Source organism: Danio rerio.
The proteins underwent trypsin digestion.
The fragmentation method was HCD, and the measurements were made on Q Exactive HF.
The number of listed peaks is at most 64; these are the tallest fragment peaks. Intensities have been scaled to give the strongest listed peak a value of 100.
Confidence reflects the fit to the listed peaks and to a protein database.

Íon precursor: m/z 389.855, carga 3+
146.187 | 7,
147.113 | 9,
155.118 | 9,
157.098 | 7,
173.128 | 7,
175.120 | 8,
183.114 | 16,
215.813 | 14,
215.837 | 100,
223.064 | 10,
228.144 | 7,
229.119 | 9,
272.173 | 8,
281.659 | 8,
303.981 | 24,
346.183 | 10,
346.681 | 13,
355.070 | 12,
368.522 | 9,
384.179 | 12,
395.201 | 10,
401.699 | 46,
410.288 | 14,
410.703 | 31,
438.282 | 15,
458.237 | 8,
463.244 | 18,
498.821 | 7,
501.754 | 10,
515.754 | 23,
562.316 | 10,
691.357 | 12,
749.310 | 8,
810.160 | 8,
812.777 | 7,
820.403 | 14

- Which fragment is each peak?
  147.113 (y1 +K), 463.244 (y3 +C(cam)R), 562.316 (y4 +V), 281.659 (y4^2+), 691.357 (y5 +E), 346.183 (y5^2+), 820.403 (y6 +E), 410.703 (y6^2+), 401.699 (y6-18^2+), 458.237 (y7-18^2+), 501.754 (y8-18^2+), 368.522 (precursor-64^3+), 384.179 (precursor-17^3+)

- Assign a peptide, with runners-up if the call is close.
  - M(ox)SIEEVC(cam)RK, 0.99

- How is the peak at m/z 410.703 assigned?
  The peak at m/z 410.703 is y6^2+: the last 6 residues (EEVCRK), charge 2+.

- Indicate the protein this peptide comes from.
  Sodium/potassium-transporting ATPase subunit alpha (atp1a3a, Q6P271), residues 46 to 54.

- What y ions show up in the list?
  y1, y3, y4, y5 and y6.